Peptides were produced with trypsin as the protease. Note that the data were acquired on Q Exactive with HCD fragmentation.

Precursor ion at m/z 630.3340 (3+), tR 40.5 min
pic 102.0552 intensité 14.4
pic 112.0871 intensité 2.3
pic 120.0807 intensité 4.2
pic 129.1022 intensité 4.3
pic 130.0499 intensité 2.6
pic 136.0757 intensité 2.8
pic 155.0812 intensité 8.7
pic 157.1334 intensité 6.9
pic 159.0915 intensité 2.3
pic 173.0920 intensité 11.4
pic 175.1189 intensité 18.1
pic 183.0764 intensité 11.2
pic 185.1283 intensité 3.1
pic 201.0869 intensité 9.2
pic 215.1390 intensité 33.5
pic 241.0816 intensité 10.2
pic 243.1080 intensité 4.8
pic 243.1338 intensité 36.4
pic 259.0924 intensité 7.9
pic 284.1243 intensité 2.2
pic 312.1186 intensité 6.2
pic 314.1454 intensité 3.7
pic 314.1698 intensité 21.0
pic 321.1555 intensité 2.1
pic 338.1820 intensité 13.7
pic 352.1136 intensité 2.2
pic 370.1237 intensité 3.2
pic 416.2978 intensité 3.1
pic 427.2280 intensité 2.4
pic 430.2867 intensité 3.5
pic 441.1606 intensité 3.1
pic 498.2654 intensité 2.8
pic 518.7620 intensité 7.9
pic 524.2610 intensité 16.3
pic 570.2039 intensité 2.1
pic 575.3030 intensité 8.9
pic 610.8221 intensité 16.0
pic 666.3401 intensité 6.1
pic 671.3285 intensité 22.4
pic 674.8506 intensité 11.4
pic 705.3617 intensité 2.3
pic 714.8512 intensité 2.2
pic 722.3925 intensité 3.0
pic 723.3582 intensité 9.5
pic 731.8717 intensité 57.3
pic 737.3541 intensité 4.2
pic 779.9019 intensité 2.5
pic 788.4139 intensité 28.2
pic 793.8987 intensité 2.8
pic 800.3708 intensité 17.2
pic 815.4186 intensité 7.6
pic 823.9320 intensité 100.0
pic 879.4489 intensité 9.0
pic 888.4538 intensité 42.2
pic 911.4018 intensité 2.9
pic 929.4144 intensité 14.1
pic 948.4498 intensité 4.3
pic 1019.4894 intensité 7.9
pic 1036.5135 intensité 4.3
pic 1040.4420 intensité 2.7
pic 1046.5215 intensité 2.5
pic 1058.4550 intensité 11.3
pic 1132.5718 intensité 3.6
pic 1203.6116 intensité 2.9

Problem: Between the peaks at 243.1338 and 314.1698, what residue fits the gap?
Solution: Observed 71.0360, residue mass 71.0371, matched to alanine (A).

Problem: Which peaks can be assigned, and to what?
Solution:
ion	m/z
y14(2+)	823.9320
y12(2+)	731.8717
y15(2+)	888.4538
b2	243.1338
a2	215.1390
y13(2+)	788.4139
b3	314.1698
y1	175.1189
y10(2+)	610.8221
immonium E	102.0552
y11(2+)	674.8506
y15-H2O(2+)	879.4489
y9(2+)	575.3030
y8(2+)	518.7620
y8-NH3	1019.4894
y14-NH3(2+)	815.4186
AI-CO internal	157.1334
y11-NH3(2+)	666.3401
NQ internal	243.1080
y8	1036.5135
y7-NH3	948.4498
NQA internal	314.1454
y9-NH3	1132.5718
y3	430.2867
AI internal	185.1283
y5	722.3925
y10-NH3	1203.6116
immonium Y	136.0757
y13-NH3(2+)	779.9019
AINQ internal	427.2280
immonium R-NH3	112.0871
y5-NH3	705.3617

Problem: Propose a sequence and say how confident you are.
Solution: IEAINQAIANEYEVRR
Confidence: confident, 99%
Further peaks fit a co-eluting peptide: EAEEEFWYR/2 at m/z 629.77, with b2 201.0869, y2 338.1820, y3 524.2610, y4 671.3285, y5 800.3708, y6 929.4144, y7 1058.4550